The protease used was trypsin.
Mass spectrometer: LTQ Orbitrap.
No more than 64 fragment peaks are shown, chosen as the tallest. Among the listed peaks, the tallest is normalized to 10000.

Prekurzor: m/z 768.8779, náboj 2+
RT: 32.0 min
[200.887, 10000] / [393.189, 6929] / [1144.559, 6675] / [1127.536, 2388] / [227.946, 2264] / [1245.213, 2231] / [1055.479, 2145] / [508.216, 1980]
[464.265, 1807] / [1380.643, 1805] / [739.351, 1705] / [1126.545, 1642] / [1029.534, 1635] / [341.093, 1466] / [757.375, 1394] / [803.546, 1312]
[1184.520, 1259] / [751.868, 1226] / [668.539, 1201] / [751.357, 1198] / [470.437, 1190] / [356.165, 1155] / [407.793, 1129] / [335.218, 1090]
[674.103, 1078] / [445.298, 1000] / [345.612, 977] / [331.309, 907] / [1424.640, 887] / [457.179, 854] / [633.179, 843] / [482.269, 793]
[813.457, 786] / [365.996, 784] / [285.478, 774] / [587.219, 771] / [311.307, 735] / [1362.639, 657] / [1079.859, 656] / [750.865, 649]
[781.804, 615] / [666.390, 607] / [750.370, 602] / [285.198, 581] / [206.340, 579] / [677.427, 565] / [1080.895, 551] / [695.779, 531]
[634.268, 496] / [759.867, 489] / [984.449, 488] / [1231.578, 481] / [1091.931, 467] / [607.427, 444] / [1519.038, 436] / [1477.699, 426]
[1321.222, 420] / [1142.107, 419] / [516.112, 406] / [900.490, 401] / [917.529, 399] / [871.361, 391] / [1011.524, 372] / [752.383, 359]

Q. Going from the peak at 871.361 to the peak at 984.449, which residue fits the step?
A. The match is leucine or isoleucine (L/I): gap 113.088, residue mass 113.084.

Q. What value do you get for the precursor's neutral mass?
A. Subtract 1.00728 from the m/z and multiply the result by 2: 1535.741 Da.

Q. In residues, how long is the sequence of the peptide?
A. 13 residues.

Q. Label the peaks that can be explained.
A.
| m/z | ion |
|---|---|
| 335.218 | b(3)-H2O |
| 393.189 | y(3) |
| 464.265 | b(4)-H2O |
| 482.269 | b(4) |
| 508.216 | y(4) |
| 666.390 | b(6) |
| 759.867 | prec-H2O^2+ |
| 813.457 | b(7) |
| 871.361 | y(7) |
| 900.490 | b(8) |
| 984.449 | y(8) |
| 1011.524 | b(9)-H2O |
| 1029.534 | b(9) |
| 1055.479 | y(9) |
| 1126.545 | b(10)-H2O |
| 1127.536 | b(10)-NH3 |
| 1144.559 | b(10) |
| 1184.520 | y(10) |
| 1231.578 | b(11) |
| 1362.639 | b(12) |
| 1380.643 | y(12) |

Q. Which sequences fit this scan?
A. RPVQ[Deamidated]ALFSQ[Deamidated]DSMR
Match confidence: 99%

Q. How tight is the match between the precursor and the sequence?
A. Calculation gives m/z 768.8774, hence an error of +0.7 ppm.

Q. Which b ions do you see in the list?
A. b4, b6, b7, b8, b9, b10, b11 and b12.